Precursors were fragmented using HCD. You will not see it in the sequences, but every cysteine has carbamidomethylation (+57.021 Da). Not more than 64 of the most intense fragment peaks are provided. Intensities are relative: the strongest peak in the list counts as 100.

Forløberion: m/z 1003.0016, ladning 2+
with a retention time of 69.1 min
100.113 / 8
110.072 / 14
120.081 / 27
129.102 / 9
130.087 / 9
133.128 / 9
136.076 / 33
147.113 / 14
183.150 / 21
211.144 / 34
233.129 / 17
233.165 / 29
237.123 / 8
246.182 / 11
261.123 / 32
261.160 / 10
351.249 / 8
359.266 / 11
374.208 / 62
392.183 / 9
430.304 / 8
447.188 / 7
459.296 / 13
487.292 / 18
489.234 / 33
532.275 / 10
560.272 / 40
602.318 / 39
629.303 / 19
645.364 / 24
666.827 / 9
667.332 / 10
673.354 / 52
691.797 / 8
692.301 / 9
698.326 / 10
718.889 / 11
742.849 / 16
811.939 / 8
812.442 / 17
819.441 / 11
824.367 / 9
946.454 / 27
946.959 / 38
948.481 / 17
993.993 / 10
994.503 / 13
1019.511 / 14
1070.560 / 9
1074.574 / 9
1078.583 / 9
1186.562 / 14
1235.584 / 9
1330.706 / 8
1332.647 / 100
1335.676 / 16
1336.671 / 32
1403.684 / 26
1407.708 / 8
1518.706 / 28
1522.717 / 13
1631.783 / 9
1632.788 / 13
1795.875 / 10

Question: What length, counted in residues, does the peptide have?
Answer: Number of residues: 19.

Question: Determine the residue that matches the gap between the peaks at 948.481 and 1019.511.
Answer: The residue mass of alanine (A) is 71.037, which matches the gap of 71.030.

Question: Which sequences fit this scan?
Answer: IPYLDAPSEAEASCAALVK (confidence 99%)

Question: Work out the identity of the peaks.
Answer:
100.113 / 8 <?>
110.072 / 14 <?>
120.081 / 27 <?>
129.102 / 9 <y1-H2O>
130.087 / 9 <y1-NH3>
133.128 / 9 <?>
136.076 / 33 <immonium Y>
147.113 / 14 <y1>
183.150 / 21 <a2>
211.144 / 34 <b2>
233.129 / 17 <PY-CO internal>
233.165 / 29 <?>
237.123 / 8 <?>
246.182 / 11 <y2>
261.123 / 32 <PY internal>
261.160 / 10 <?>
351.249 / 8 <?>
359.266 / 11 <y3>
374.208 / 62 <b3>
392.183 / 9 <YLD internal>
430.304 / 8 <y4>
447.188 / 7 <?>
459.296 / 13 <a4>
487.292 / 18 <b4>
489.234 / 33 <PYLD internal>
532.275 / 10 <?>
560.272 / 40 <PYLDA internal>
602.318 / 39 <b5>
629.303 / 19 <?>
645.364 / 24 <a6>
666.827 / 9 <y13^2+>
667.332 / 10 <y13^2+ 13C>
673.354 / 52 <b6>
691.797 / 8 <?>
692.301 / 9 <?>
698.326 / 10 <?>
718.889 / 11 <?>
742.849 / 16 <?>
811.939 / 8 <?>
812.442 / 17 <?>
819.441 / 11 <y8>
824.367 / 9 <?>
946.454 / 27 <y18^2+>
946.959 / 38 <y18^2+ 13C>
948.481 / 17 <y9>
993.993 / 10 <precursor-H2O^2+>
994.503 / 13 <precursor-H2O^2+ 13C>
1019.511 / 14 <y10>
1070.560 / 9 <?>
1074.574 / 9 <?>
1078.583 / 9 <?>
1186.562 / 14 <b11>
1235.584 / 9 <y12>
1330.706 / 8 <?>
1332.647 / 100 <y13>
1335.676 / 16 <?>
1336.671 / 32 <?>
1403.684 / 26 <y14>
1407.708 / 8 <?>
1518.706 / 28 <y15>
1522.717 / 13 <?>
1631.783 / 9 <y16>
1632.788 / 13 <y16 13C>
1795.875 / 10 <?>

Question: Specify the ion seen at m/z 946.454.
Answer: m/z 946.454 is assigned as y18^2+, that is, the last 18 residues (PYLDAPSEAEASCAALVK), charge 2+.

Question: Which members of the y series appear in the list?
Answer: y1, y2, y3, y4, y8, y9, y10, y12, y13, y14, y15, y16 and y18.